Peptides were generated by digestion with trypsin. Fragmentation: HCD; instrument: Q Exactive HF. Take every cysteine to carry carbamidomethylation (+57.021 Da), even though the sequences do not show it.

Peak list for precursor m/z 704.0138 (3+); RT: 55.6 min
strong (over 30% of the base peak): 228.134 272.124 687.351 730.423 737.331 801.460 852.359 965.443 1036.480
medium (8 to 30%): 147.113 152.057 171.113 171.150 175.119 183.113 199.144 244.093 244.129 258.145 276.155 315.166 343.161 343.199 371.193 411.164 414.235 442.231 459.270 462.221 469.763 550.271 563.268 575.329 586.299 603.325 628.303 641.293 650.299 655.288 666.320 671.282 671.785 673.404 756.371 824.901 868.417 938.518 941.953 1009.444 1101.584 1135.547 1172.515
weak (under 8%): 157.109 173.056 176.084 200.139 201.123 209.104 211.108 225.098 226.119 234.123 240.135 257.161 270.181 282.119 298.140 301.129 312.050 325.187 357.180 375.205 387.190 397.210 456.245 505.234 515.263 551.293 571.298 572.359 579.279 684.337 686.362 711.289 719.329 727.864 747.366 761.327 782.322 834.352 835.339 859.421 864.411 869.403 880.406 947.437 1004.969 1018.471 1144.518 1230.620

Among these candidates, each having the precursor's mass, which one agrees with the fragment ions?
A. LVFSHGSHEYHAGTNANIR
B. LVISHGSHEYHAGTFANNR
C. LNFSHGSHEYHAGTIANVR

Best fit: C

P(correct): 99%
Labelled peaks:
175.12 y1
459.27 y4
572.36 y5
673.40 y6
730.42 y7
801.46 y8
938.52 y9
469.76 y9^2
1101.58 y10
551.29 y10^2
1230.62 y11
684.34 y12^2
727.86 y13^2
756.37 y14^2
824.90 y15^2
868.42 y16^2
579.28 y16^3
941.95 y17^2
628.30 y17^3
666.32 y18^3
228.13 b2
375.21 b3
880.41 b8
1009.44 b9
505.23 b9^2
1172.52 b10
655.29 b11^2
719.33 b13^2
157.11 y1-H2O
257.16 y2-NH3
747.37 y14-H2O^2
859.42 y16-H2O^2
211.11 b2-NH3
761.33 b14-NH3^2
200.14 a2
1144.52 a10
282.12 internal SHG
343.20 internal AGTI
411.16 internal GSHE